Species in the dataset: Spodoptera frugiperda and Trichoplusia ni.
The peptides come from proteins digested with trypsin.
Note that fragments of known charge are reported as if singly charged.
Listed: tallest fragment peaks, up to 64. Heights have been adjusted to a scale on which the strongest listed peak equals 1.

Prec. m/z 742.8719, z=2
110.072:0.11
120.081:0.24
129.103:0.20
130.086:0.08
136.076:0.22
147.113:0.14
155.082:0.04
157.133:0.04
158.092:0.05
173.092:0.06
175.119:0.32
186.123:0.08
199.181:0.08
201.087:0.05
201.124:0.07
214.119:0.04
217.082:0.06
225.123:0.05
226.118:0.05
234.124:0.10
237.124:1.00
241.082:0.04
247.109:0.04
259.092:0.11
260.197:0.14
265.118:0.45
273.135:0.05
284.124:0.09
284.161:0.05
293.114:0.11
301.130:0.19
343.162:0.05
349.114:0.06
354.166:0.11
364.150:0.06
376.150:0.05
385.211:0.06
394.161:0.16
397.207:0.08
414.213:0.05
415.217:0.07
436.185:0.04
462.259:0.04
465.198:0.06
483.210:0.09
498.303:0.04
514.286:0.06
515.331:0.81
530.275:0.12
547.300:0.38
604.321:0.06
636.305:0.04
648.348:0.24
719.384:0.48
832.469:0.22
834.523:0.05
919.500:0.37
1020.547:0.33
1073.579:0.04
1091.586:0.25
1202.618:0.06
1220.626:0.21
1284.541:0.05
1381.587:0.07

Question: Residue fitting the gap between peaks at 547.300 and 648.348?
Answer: The spacing of 101.048 matches threonine (T), whose residue mass is 101.048.

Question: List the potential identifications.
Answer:
- TYEATSLATPGAFR, 99%

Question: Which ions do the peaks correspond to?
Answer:
120.081 Imm-F
136.076 Imm-Y
155.082 PG internal
158.092 y(1)-NH3
173.092 AT internal
175.119 y(1)
201.087 EA internal
201.124 SL internal
226.118 PGA internal
237.124 a(2)
247.109 b(2)-H2O
265.118 b(2)
293.114 YE internal
364.150 YEA internal
376.150 b(3)-H2O
394.161 b(3)
465.198 b(4)
530.275 y(5)-NH3
547.300 y(5)
648.348 y(6)
719.384 y(7)
832.469 y(8)
919.500 y(9)
1020.547 y(10)
1073.579 y(11)-H2O
1091.586 y(11)
1202.618 y(12)-H2O
1220.626 y(12)

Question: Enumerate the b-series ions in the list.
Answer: b2, b3 and b4.